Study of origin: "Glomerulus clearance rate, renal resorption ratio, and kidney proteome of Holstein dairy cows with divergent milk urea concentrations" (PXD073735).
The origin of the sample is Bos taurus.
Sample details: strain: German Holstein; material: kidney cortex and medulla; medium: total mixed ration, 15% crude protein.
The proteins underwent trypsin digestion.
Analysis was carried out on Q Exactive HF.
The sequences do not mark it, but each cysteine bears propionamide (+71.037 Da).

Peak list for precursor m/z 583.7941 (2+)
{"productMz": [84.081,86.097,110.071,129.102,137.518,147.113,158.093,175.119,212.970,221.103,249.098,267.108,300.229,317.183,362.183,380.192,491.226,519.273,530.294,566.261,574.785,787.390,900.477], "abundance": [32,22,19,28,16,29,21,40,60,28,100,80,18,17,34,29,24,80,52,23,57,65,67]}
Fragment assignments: 249.098: b2-H2O | 267.108: b2 | 519.273: y9(2+) | 900.477: y8 | 787.390: y7 | 574.785: p-H2O(2+) | 530.294: y5 | 362.183: b3-H2O | 84.081: K-NH3 immonium | 147.113: y1 | 380.192: b3 | 129.102: y1-H2O | 491.226: b4-H2O | 86.097: L/I immonium | 110.071: H immonium
Interpretation: EHLEQPTGQK
Est. probability: 0.99
Mods: none
Molecular formula: C49H79N15O18
Calculated mass: 1165.5728 Da
Precursor error: +0.8 ppm
Share of listed intensity explained: 76%
Bonds covered: 5 of 9
Taxon: Bos taurus
Order not fixed by the main ion series: E4-Q5, P6-Q9